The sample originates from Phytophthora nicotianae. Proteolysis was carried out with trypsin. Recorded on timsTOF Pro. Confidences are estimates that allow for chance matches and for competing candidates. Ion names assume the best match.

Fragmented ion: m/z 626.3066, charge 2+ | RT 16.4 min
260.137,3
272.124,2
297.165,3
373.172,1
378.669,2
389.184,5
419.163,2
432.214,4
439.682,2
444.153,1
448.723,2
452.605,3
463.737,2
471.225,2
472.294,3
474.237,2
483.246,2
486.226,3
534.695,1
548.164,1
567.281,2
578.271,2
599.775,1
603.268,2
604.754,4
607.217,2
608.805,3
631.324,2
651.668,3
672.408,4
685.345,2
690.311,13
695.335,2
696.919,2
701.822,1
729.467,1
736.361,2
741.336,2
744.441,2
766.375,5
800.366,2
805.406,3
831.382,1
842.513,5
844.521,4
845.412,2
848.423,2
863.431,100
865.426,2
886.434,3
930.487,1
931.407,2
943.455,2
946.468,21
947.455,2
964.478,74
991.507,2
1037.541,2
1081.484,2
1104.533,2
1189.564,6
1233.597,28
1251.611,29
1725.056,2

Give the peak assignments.
260.14,a2
389.18,b3
432.21,y7++
567.28,y4
695.34,y5
766.38,y6
831.38,b7-NH3
845.41,y7-H2O
863.43,y7
946.47,y8-H2O
947.46,y8-NH3
964.48,y8
1251.61,parent

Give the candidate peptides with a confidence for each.
TWTPAQYEQK
Conf.: high, 99%

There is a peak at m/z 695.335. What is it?
The ion y5 gives the peak at m/z 695.335; it corresponds to the last 5 residues (QYEQK), charge 1+.

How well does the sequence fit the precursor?
The computed m/z is 626.3039; the error is therefore +4.4 ppm.

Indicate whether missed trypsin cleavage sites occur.
None.

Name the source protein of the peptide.
BolA protein 2 (AM587_10017432, W2HB11), residues 72 to 81.